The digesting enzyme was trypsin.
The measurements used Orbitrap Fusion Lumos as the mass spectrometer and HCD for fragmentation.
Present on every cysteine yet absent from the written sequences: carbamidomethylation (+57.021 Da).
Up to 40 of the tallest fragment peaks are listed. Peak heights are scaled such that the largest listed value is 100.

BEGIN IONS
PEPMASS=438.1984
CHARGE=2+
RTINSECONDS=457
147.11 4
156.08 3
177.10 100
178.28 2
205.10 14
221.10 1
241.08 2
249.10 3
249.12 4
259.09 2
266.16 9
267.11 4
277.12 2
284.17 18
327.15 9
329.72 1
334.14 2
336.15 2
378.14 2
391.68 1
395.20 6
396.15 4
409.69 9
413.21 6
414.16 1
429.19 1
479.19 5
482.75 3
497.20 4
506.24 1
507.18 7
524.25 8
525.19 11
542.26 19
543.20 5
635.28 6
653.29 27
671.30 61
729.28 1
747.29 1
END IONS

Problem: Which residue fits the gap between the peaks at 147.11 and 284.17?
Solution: With a residue mass of 137.06, histidine (H) matches the gap of 137.06.

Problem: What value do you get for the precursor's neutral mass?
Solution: 874.382 Da, which is the difference m/z − 1.00728 multiplied by 2.

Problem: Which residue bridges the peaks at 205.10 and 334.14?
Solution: Gap of 129.04 observed, consistent with residue mass 129.04 for glutamate (E).

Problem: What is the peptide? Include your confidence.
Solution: GFEEEHK
Posterior probability: 0.99

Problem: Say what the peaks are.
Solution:
m/z 147.11: y1
m/z 177.10: a2
m/z 205.10: b2
m/z 241.08: internal EE-H2O
m/z 249.10: internal EH-H2O
m/z 249.12: internal FE-CO
m/z 259.09: internal EE
m/z 266.16: y2-H2O
m/z 267.11: internal EH
m/z 277.12: internal FE
m/z 284.17: y2
m/z 327.15: y5-H2O^2+
m/z 334.14: b3
m/z 336.15: y5^2+
m/z 378.14: internal EEH-H2O
m/z 395.20: y3-H2O
m/z 396.15: internal EEH
m/z 409.69: y6^2+
m/z 413.21: y3
m/z 429.19: precursor-H2O^2+
m/z 524.25: y4-H2O
m/z 525.19: internal EEEH
m/z 542.26: y4
m/z 653.29: y5-H2O
m/z 671.30: y5
m/z 729.28: b6

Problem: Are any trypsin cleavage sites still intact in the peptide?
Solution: It has none.